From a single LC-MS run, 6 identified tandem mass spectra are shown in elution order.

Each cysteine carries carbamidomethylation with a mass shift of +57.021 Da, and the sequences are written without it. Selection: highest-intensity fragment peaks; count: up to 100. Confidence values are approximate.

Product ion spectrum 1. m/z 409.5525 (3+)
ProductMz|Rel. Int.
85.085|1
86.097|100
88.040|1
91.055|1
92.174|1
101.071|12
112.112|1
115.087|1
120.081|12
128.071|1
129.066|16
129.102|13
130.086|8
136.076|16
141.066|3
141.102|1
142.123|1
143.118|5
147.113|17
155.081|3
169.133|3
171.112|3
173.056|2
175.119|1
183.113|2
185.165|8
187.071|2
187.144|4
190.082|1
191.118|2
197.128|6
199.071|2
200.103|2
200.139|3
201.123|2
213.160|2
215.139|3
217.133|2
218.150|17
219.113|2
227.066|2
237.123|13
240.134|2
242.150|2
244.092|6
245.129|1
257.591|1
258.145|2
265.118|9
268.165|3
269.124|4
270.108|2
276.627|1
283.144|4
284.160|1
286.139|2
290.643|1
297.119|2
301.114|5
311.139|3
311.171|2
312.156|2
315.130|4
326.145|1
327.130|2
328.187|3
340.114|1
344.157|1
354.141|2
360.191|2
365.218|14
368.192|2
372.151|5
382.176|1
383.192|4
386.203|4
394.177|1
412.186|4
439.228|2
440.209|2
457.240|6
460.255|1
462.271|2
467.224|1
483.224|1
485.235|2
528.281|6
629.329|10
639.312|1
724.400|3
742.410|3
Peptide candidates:
  AGADGILTYFAK (secure, 99%)
Molecular formula: C57H87N13O17
Monoisotopic mass: 1225.6343 Da
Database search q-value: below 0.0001
Observed mass: 1225.636 Da
Residues the ladder does not order: A1-G2
Labelled peaks: L/I immonium = 86.097; D immonium = 88.040; a2 = 101.071; F immonium = 120.081; b2 = 129.066; y1-18 = 129.102; y1-17 = 130.086; Y immonium = 136.076; int. GI-28 = 143.118; y1 = 147.113; int. GI = 171.112; int. DG = 173.056; y3(2+) = 183.113; int. AD = 187.071; int. LT-28 = 187.144; int. FA-28 = 191.118; int. LT-18 = 197.128; b3 = 200.103; y2-18 = 200.139; y2-17 = 201.123; int. LT = 215.139; y2 = 218.150; int. FA = 219.113; int. TY-28 = 237.123; int. GAD = 244.092; int. TY = 265.118; int. YF-28 = 283.144; int. DGI = 286.139; b4-18 = 297.119; int. GADG = 301.114; int. YF = 311.139; b4 = 315.130; a5 = 344.157; b5-18 = 354.141; y3 = 365.218; b5 = 372.151; int. YFA = 382.176; int. TYF-18 = 394.177; int. TYF = 412.186; a6 = 457.240; b6-18 = 467.224; int. TYFA = 483.224; b6 = 485.235; y4 = 528.281; y5 = 629.329; y6-18 = 724.400; y6 = 742.410

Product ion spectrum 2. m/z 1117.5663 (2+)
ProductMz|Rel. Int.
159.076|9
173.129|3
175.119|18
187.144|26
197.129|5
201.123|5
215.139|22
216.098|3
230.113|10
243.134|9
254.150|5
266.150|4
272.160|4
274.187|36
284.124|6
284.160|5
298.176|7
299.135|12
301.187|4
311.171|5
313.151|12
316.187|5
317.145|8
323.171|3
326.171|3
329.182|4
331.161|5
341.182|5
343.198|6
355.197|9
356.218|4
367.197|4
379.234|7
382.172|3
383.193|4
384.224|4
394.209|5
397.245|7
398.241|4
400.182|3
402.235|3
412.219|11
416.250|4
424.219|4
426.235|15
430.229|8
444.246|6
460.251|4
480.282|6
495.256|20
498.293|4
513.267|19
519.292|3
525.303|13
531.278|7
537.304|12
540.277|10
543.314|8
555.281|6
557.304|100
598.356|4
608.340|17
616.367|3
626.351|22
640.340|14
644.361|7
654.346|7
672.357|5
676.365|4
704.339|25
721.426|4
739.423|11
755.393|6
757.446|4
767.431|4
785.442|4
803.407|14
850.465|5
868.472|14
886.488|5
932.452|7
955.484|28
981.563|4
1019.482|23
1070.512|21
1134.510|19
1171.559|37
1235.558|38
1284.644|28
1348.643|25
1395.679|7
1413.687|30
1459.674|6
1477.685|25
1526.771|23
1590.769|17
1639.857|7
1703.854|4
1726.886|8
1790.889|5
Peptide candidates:
  TITGASLLELTDSEVM[+15.9949]PGEVR (secure, 99%)
Molecular formula: C94H160N24O36S
Monoisotopic mass: 2233.1148 Da
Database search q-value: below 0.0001
Observed mass: 2233.118 Da
Residues the ladder does not order: T1-I2, G4-A5, G18-E19
Labelled peaks: int. TG = 159.076; int. SL-28 = 173.129; y1 = 175.119; a2 = 187.144; b2-18 = 197.129; int. SL = 201.123; b2 = 215.139; int. GAS = 216.098; int. TGA = 230.113; int. LE = 243.134; int. ITG-18 = 254.150; int. ITG = 272.160; y2 = 274.187; int. PGE = 284.124; b3-18 = 298.176; b3 = 316.187; int. TGAS = 317.145; int. GASL = 329.182; int. ITGA = 343.198; b4-18 = 355.197; int. LLE = 356.218; int. PGEV = 383.193; a5 = 416.250; b5-18 = 426.235; b5 = 444.246; y4 = 460.251; b6-18 = 513.267; b6 = 531.278; y5-17 = 540.277; y5 = 557.304; a7 = 616.367; b7-18 = 626.351; y6-64 = 640.340; b7 = 644.361; y6 = 704.339; b8 = 757.446; y7 = 803.407; b9-18 = 868.472; b9 = 886.488; y8 = 932.452; y9-64 = 955.484; b10-18 = 981.563; y9 = 1019.482; y10-64 = 1070.512; y10 = 1134.510; y11-64 = 1171.559; y11 = 1235.558; y12-64 = 1284.644; y12 = 1348.643; y13-64 = 1413.687; y13-18 = 1459.674; y13 = 1477.685; y14-64 = 1526.771; y14 = 1590.769; y15-64 = 1639.857; y15 = 1703.854; y16-64 = 1726.886; y16 = 1790.889

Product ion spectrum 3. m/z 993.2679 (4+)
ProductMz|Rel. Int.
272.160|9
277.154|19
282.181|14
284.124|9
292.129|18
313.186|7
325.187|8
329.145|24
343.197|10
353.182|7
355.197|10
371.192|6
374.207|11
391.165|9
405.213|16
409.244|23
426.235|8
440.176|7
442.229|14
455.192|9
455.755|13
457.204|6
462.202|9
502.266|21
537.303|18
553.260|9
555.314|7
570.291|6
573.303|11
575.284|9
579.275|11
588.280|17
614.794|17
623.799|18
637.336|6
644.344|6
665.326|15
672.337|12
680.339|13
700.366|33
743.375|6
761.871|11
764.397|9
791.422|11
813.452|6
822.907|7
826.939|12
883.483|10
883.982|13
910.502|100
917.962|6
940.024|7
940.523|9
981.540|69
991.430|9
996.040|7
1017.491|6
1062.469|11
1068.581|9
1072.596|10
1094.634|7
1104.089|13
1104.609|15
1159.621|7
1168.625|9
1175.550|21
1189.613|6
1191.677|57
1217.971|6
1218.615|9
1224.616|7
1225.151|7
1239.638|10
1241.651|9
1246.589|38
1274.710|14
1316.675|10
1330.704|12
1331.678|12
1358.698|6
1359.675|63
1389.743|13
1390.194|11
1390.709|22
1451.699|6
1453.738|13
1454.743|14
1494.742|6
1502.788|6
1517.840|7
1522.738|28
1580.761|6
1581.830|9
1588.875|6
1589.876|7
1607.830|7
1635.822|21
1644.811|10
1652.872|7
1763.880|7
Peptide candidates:
  ALASTSEEERTAIYLQAEQLLAKDM[+15.9949]PIAPIYQYVK (secure, 99%)
Molecular formula: C178H285N43O57S
Monoisotopic mass: 3969.0445 Da
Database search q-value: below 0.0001
Observed mass: 3969.042 Da
Residues the ladder does not order: A1-S4, T5-T11, E18-Q19, P26-I27, Y33-K35
Labelled peaks: int. LAS = 272.160; int. IY = 277.154; int. PIA = 282.181; int. YQ = 292.129; int. LQA = 313.186; b4-18 = 325.187; int. QAE = 329.145; b4 = 343.197; int. EQL-18 = 353.182; int. EQL = 371.192; int. PIY = 374.207; int. KDM[+15.9949] = 391.165; int. YLQ = 405.213; y3 = 409.244; b5-18 = 426.235; int. LQAE = 442.229; int. YQY = 455.192; y7(2+) = 455.755; int. QAEQ = 457.204; int. AKDM[+15.9949] = 462.202; int. PIYQ = 502.266; y4 = 537.303; b11-18(2+) = 579.275; b11(2+) = 588.280; b12-18(2+) = 614.794; b12(2+) = 623.799; int. PIYQY = 665.326; b13(2+) = 680.339; y5 = 700.366; b14(2+) = 761.871; int. PIYQYV = 764.397; y13(2+) = 791.422; y6 = 813.452; y14(2+) = 826.939; y15(2+) = 883.483; y15(2+) iso1 = 883.982; y7 = 910.502; b17(2+) = 917.962; y16(2+) = 940.024; y16(2+) iso1 = 940.523; y8 = 981.540; y18(2+) = 1068.581; y19(2+) = 1104.089; b11 = 1175.550; y10 = 1191.677; b12 = 1246.589; y11-64 = 1274.710; b24(2+) = 1316.675; a13 = 1331.678; b13 = 1359.675; y24-17(2+) = 1389.743; b25(2+) = 1390.194; y12 = 1453.738; y12 iso1 = 1454.743; a14 = 1494.742; y13-64 = 1517.840; b14 = 1522.738; y13 = 1581.830; y14-64 = 1588.875; y14-64 iso1 = 1589.876; a15 = 1607.830; b15 = 1635.822; y14 = 1652.872; b16 = 1763.880

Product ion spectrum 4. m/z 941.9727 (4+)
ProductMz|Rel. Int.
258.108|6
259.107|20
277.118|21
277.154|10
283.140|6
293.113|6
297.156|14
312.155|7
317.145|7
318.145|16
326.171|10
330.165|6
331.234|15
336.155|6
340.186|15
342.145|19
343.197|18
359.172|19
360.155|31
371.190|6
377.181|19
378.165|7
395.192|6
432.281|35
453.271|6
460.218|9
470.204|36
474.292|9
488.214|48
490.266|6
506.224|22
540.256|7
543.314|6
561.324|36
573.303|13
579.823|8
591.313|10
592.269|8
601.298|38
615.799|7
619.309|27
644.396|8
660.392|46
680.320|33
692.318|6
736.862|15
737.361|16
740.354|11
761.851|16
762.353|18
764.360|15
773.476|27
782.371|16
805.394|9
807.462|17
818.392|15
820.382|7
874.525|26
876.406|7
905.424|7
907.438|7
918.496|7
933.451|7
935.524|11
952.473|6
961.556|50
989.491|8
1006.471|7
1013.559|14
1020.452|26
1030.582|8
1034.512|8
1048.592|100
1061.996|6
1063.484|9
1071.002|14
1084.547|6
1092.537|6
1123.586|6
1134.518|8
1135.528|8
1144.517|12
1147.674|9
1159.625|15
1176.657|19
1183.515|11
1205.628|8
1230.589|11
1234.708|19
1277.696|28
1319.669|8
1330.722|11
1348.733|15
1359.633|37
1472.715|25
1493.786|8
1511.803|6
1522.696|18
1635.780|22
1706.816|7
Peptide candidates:
  EFTQIYPQAGWVEHDPLEIYATQSSTLVETLAK (secure, 99%)
Molecular formula: C172H258N40O55
Monoisotopic mass: 3763.8621 Da
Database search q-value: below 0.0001
Observed mass: 3763.862 Da
Residues the ladder does not order: E1-F2, P7-E18, L31-K33
Labelled peaks: b2-18 = 259.107; b2 = 277.118; int. IY = 277.154; int. PQA = 297.156; int. VET-18 = 312.155; int. TQS = 317.145; int. YAT-18 = 318.145; int. DPL = 326.171; int. VET = 330.165; y3 = 331.234; int. YAT = 336.155; int. PLE = 340.186; int. TQI = 343.197; int. FTQ-18 = 359.172; b3-18 = 360.155; int. FTQ = 377.181; b3 = 378.165; y4 = 432.281; int. PLEI = 453.271; int. YPQA = 460.218; b4-18 = 488.214; int. FTQI = 490.266; b4 = 506.224; int. PQAGW = 540.256; y5-18 = 543.314; y5 = 561.324; y11-18(2+) = 579.823; a5 = 591.313; b5-18 = 601.298; b5 = 619.309; y6 = 660.392; b6-18 = 764.360; y7 = 773.476; b6 = 782.371; y8 = 874.525; y9 = 961.556; y10-18 = 1030.582; y10 = 1048.592; b18-18(2+) = 1061.996; b18(2+) = 1071.002; y11-17 = 1159.625; y11 = 1176.657; y12 = 1277.696; y13-18 = 1330.722; y13 = 1348.733; y14-18 = 1493.786; y14 = 1511.803

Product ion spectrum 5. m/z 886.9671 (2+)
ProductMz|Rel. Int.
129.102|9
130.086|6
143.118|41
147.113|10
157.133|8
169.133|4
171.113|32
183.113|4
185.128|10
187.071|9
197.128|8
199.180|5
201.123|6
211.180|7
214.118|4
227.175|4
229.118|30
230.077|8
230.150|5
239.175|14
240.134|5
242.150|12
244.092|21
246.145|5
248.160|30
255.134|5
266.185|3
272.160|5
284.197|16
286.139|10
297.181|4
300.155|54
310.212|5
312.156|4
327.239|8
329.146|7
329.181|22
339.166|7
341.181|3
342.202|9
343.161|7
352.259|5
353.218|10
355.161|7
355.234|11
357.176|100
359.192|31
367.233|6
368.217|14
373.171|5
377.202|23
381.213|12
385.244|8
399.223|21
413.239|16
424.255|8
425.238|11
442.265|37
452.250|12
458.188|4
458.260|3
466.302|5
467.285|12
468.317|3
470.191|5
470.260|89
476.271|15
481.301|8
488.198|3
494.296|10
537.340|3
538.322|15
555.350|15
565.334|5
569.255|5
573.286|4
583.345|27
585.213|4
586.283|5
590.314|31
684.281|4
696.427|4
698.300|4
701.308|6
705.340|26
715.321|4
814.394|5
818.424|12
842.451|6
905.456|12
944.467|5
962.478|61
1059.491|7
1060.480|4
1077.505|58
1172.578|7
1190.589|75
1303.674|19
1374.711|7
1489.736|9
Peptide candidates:
  GIIDAILDGSIDNVETK (secure, 99%)
Molecular formula: C76H129N19O29
Monoisotopic mass: 1771.9204 Da
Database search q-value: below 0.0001
Observed mass: 1771.920 Da
Residues the ladder does not order: G1-I2
Labelled peaks: y1-18 = 129.102; y1-17 = 130.086; a2 = 143.118; y1 = 147.113; int. AI-28 = 157.133; b2 = 171.113; int. SI-18 = 183.113; int. AI = 185.128; int. DA = 187.071; int. II-28 = 199.180; int. SI = 201.123; int. NV = 214.118; int. II = 227.175; int. ID = 229.118; int. DN = 230.077; y2-18 = 230.150; y2 = 248.160; b3-18 = 266.185; b3 = 284.197; int. LDG = 286.139; int. IDA = 300.155; int. DNV = 329.146; int. IID = 342.202; int. IDN = 343.161; y3-18 = 359.192; int. LDGS = 373.171; y3 = 377.202; b4-18 = 381.213; b4 = 399.223; int. IIDA = 413.239; a5 = 442.265; b5-18 = 452.250; int. DNVE = 458.188; y4-18 = 458.260; b5 = 470.260; y4 = 476.271; a6 = 555.350; b6-18 = 565.334; y5-17 = 573.286; b6 = 583.345; y5 = 590.314; b7 = 696.427; y6 = 705.340; y7 = 818.424; y8 = 905.456; y9-18 = 944.467; y9 = 962.478; y10-18 = 1059.491; y10-17 = 1060.480; y10 = 1077.505; y11-18 = 1172.578; y11 = 1190.589; y12 = 1303.674; y13 = 1374.711; y14 = 1489.736

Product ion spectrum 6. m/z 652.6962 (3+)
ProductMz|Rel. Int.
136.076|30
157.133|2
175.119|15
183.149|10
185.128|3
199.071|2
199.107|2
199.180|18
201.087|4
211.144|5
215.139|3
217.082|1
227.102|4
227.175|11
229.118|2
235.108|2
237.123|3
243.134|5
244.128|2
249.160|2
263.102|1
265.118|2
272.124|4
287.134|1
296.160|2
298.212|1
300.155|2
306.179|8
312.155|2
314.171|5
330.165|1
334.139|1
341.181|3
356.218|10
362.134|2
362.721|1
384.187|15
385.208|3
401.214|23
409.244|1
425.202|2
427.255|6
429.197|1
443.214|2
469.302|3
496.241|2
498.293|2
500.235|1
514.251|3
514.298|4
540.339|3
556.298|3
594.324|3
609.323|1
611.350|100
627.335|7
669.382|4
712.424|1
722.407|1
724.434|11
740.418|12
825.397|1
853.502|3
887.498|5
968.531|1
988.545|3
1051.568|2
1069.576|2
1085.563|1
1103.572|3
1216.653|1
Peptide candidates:
  IIELAEALDTYIPLPER (secure, 99%)
Molecular formula: C90H146N20O28
Monoisotopic mass: 1955.0615 Da
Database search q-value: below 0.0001
Observed mass: 1955.067 Da
Residues the ladder does not order: P15-E16
Labelled peaks: Y immonium = 136.076; int. LA-28 = 157.133; y1 = 175.119; int. IP-28 = 183.149; int. LA = 185.128; int. DT-18 = 199.071; int. PE-28 = 199.107; a2 = 199.180; int. AE = 201.087; int. IP = 211.144; int. IE-28 = 215.139; int. DT = 217.082; int. PE = 227.102; b2 = 227.175; int. LD = 229.118; int. TY-28 = 237.123; int. IE = 243.134; int. TY = 265.118; int. AEA = 272.124; y2-17 = 287.134; int. ELA-18 = 296.160; int. ALD = 300.155; y5(2+) = 306.179; int. LDT-18 = 312.155; int. ELA = 314.171; int. LDT = 330.165; b3 = 356.218; y6(2+) = 362.721; y3-17 = 384.187; int. LAEA = 385.208; y3 = 401.214; int. IELA = 427.255; int. EALD = 429.197; int. ELAE = 443.214; b4 = 469.302; y4 = 514.298; b5 = 540.339; y5-17 = 594.324; y5 = 611.350; b6 = 669.382; a7 = 712.424; b7-18 = 722.407; y6 = 724.434; b7 = 740.418; b8 = 853.502; y7 = 887.498; b9 = 968.531; y8 = 988.545; b10-18 = 1051.568; b10 = 1069.576; y9-18 = 1085.563; y9 = 1103.572; y10 = 1216.653

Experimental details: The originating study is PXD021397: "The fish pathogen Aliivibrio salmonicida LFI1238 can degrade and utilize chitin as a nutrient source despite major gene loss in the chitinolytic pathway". Sample origin: Aliivibrio salmonicida LFI1238. Sample conditions: strain: LFI1238; medium: minimal medium with 1% beta-chitin as sole carbon source; time: mid-exponential phase. Protease used: trypsin. Fragmentation by HCD; spectra measured on Q Exactive.